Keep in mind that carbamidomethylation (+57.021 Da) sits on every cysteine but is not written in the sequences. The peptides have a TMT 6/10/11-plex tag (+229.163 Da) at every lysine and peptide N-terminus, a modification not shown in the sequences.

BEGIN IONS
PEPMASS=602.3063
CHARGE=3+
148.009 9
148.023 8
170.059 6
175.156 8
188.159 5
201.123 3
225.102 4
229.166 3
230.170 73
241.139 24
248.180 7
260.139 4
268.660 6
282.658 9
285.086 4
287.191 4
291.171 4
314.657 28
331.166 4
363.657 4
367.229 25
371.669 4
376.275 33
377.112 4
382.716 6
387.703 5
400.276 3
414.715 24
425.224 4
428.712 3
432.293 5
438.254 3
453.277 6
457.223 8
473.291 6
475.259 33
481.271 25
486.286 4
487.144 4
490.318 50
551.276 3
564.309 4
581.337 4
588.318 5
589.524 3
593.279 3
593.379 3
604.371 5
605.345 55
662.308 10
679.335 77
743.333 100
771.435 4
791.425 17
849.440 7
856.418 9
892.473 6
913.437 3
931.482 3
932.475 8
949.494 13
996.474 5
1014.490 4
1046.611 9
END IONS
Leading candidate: HNM(ox)DIGTWDNK
Estimated probability: 99%
Calculated mass: 1803.8980 Da
Precursor mass error: -0.5 ppm
Cleavages seen: 10 of 10
Neutral mass: 1803.897 Da
Stretches of unproven order: none
Peak identities: tag ion = 230.170, b2^2+ = 241.139, b3^2+ = 314.657, b4-NH3^2+ = 363.657, b1 = 367.229, y1 = 376.275, internal-NM(ox)D = 377.112, y4-NH3^2+ = 387.703, b5^2+ = 428.712, a2 = 453.277, b6^2+ = 457.223, y2-NH3 = 473.291, b2 = 481.271, y2 = 490.318, b3-CH4SO = 564.309, y3-NH3 = 588.318, y3 = 605.345, b4-CH4SO = 679.335, b4 = 743.333, y4 = 791.425, b6-CH4SO = 849.440, b5 = 856.418, y5 = 892.473, b6 = 913.437, y6-H2O = 931.482, y6-NH3 = 932.475, y6 = 949.494, b7-H2O = 996.474, b7 = 1014.490

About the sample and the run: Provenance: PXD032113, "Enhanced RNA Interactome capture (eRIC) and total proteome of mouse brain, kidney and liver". Organism of origin: Mus musculus. Sample details: strain: C57BL/6J; genotype: wild type. The protease used was trypsin. Analysis was carried out on Orbitrap Fusion Lumos.